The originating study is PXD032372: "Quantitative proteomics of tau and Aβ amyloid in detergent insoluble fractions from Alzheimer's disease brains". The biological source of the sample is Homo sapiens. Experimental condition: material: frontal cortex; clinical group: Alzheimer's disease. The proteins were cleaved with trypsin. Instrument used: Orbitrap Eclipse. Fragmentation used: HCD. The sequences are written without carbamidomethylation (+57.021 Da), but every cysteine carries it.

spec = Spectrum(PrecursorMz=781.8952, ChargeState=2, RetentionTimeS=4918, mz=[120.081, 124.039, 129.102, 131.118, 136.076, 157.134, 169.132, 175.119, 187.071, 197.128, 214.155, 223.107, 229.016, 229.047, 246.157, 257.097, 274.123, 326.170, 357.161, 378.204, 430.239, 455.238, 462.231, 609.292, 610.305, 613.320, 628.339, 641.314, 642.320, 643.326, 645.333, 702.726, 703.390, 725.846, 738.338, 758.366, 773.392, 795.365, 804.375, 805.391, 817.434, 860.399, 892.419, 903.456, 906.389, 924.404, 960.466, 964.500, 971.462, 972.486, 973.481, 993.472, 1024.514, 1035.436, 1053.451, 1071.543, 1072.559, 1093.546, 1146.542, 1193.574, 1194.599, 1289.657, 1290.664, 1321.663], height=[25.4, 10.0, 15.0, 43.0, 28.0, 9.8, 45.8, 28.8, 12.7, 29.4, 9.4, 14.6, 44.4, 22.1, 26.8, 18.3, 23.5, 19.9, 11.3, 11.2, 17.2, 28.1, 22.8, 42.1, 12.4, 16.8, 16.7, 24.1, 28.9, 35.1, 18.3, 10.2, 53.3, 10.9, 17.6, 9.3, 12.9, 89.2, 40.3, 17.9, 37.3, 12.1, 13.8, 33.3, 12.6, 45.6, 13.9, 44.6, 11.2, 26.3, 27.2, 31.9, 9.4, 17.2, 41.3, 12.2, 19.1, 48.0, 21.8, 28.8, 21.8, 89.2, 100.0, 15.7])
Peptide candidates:
* ICPVEFNPNFVAR [firm]
Mods: only the fixed ones; Intensity explained: 32%; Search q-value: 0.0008; Source protein: Multifunctional methyltransferase subunit TRM112-like protein (TRMT112, Q9UI30); Location: 32-44; Precursor neutral mass: 1561.776 Da; Residues the ladder does not order: I1-C2, P3-V4, P8-V11
Annotated peaks:
y1	175.119
y2	246.157
y6	703.390
y7	817.434
y8	964.500
y9	1093.546
y11	1289.657
y11^2	645.333
b2	274.123
b7	860.399
int. PVE	326.170
int. CPV	357.161
imm F	120.081
y11 M+1	1290.664
Looks chimeric with: AFVHWYVGEGM(ox)EEGEFSEAR, 3+, precursor 782.67. Ions: b4 455.238, y4 462.231, y6 738.338, y7 795.365, b7 903.456, y8 924.404, y9 1053.451, b10 1146.542